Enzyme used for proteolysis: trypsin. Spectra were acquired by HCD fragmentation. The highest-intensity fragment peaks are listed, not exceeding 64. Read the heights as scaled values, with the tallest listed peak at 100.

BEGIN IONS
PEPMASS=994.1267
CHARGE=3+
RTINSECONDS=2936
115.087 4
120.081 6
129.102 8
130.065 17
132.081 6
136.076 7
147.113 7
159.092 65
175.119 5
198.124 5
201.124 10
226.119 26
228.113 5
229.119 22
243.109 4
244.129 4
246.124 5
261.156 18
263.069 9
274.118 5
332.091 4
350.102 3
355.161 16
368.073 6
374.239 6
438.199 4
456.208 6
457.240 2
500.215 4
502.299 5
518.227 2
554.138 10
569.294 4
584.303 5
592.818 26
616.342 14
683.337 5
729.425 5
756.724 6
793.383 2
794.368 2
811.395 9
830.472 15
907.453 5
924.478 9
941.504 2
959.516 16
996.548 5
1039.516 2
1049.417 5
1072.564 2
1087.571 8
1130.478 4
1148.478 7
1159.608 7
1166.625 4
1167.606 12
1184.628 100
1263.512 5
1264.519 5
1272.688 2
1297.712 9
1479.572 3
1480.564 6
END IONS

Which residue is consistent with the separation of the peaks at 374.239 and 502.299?
The separation is 128.060, consistent with glutamine (Q) at residue mass 128.059.

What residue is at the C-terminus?
Lysine (K).

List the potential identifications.
VEMGTSSQNDVDM(ox)SWIPQETLNQINK
Conf.: high

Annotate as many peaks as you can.
- 1184.628: y10
- 159.092: W immonium
- 226.119: internal PQ
- 592.818: y10(2+)
- 229.119: b2
- 261.156: y2
- 959.516: y8
- 355.161: internal PQE
- 830.472: y7
- 616.342: y5
- 1167.606: y10-NH3
- 201.124: a2
- 263.069: internal DM(ox)
- 1297.712: y11
- 129.102: y1-H2O
- 1087.571: y9
- 147.113: y1
- 456.208: internal PQET
- 374.239: y3
- 1480.564: b14-NH3
- 1049.417: b10
- 502.299: y4
- 683.337: internal PQETLN
- 584.303: y10-NH3(2+)
- 274.118: internal SW
- 246.124: internal SW-CO
- 1264.519: b12+i
- 1263.512: b12
- 729.425: y6
- 198.124: internal PQ-CO
- 1130.478: b11-H2O
- 243.109: internal QN
- 332.091: internal DM(ox)S-H2O
- 1166.625: y10-H2O
- 569.294: internal PQETL
- 244.129: y2-NH3
- 500.215: b5-H2O
- 1479.572: b14-H2O
- 350.102: internal DM(ox)S
- 457.240: internal TLNQ
- 941.504: y8-H2O
- 518.227: b5